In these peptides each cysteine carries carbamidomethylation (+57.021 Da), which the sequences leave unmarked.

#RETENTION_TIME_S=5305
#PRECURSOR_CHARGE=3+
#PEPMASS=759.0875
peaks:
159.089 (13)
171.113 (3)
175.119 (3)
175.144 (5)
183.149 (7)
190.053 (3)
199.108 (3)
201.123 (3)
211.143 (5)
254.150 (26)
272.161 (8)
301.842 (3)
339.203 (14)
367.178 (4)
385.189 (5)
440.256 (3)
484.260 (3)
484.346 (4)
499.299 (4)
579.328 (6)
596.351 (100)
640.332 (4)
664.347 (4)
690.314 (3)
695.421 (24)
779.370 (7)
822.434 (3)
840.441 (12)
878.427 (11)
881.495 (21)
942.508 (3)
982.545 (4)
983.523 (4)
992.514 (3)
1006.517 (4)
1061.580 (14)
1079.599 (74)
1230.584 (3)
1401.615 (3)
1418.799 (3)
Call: ATVIGTDLSPIQPTWVPPNLR
Estimated confidence: highly likely, 90%
Calculated mass: 2274.2372 Da | Error: +1.5 ppm | Matched intensity: 80% | Source protein: Methyltransferase (SMACR_07617, A0A8S8ZZH8) | Residues: 43-63 | Taxon: Sordaria macrospora | Stretches of unproven order: A1-V3, I4-Q12, P18-L20
Peak labels: 171.113 [internal IG], 175.119 [y1], 183.149 [internal PI-CO], 199.108 [internal PT], 201.123 [internal TV], 211.143 [internal PI], 254.150 [b3-H2O], 272.161 [b3], 339.203 [internal PIQ], 367.178 [internal PTW-H2O], 385.189 [internal PTW], 499.299 [y4], 579.328 [y5-NH3], 596.351 [y5], 640.332 [b7-H2O], 695.421 [y6], 840.441 [b9-H2O], 881.495 [y7], 982.545 [y8], 1061.580 [y9-H2O], 1079.599 [y9]

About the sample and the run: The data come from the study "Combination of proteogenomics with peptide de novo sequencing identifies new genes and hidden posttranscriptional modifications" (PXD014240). This sample is of Sordaria macrospora origin. Sample conditions: strain: R19027 (wild type); genotype: wild type; genome: PRJNA391581; material: mycelium; time: 7 days; medium: BMM liquid medium; method: trypsin digestion, pH 8. Proteolysis: trypsin.